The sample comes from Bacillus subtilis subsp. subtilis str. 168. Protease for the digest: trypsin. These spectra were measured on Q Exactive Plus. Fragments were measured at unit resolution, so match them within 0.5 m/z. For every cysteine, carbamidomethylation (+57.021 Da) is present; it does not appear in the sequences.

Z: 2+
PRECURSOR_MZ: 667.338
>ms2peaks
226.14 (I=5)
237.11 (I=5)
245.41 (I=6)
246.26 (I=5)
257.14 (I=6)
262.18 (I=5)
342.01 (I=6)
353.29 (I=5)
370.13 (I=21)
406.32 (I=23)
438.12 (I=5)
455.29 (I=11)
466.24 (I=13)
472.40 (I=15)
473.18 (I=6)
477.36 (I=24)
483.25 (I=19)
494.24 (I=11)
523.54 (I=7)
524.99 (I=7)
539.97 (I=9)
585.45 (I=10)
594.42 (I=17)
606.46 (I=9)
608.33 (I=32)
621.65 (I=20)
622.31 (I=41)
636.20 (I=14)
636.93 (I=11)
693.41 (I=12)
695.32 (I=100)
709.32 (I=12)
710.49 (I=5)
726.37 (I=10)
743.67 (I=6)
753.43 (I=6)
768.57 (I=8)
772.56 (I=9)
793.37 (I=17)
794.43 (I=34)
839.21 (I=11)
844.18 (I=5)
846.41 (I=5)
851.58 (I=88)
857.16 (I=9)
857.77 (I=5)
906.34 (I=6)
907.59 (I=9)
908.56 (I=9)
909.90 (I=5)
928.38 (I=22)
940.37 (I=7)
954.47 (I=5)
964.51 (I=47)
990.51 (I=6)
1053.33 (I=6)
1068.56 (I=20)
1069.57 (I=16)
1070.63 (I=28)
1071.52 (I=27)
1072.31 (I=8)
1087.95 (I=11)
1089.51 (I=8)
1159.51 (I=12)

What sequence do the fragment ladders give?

The precursor has m/z 667.338 and charge 2+, which gives a neutral mass of 1332.661 Da.

y ions in order from the C-terminus, measured from water plus a proton (19.018):
y? 406.32: +387.30 = a gap, not read here
y? 477.36: +71.04 = A
y? 608.33: +130.97 = M
y? 695.32: +86.99 = S
y? 794.43: +99.11 = V
y? 851.58: +57.15 = G
y? 964.51: +112.93 = L/I
From the last y ion to the intact peptide (MH+): 369.16 = a gap, not read here

b ladder, read from the N-terminal end, beginning with a proton (1.007):
b? 257.14: +256.13 = maybe K/Q + K/Q
b? 370.13: +112.99 = L/I
b? 483.25: +113.12 = L/I
b? 726.37: +243.12 = possibly D + K/Q, or E + N, or G + W, or R + S (order not shown)
b? 928.38: +202.01 = possibly A + M, or D + S, or T + T (order not shown)
b? 1159.51: +231.13 = possibly A + C(+57.02) (order not shown)
Going from the last b ion to the whole peptide (MH+ minus water): 156.15 = R

So far the sequence reads [256.13]LLGVSMA[231.13]R, with masses in place of the unread parts. Mass does not tell L from I, so L stands for either.

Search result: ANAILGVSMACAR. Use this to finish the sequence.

ANA weighs 256.117, for the gap of 256.13.
C[Carbamidomethyl]A weighs 231.068, for the gap of 231.13.
The whole peptide comes to 1332.664 Da, against 1332.661 measured.

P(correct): 0.99
Peak assignments: [(257.14, "b3+"), (353.29, "b4-NH3+"), (370.13, "b4+"), (406.32, "y3+"), (455.29, "a5+"), (466.24, "b5-NH3+"), (477.36, "y4+"), (483.25, "b5+"), (608.33, "y5+"), (622.31, "b7-NH3+"), (695.32, "y6+"), (709.32, "b8-NH3+"), (710.49, "b8-NH3+ isotope"), (726.37, "b8+"), (794.43, "y7+"), (851.58, "y8+"), (928.38, "b10+"), (964.51, "y9+"), (1070.63, "b11-H2O+"), (1159.51, "b12+")]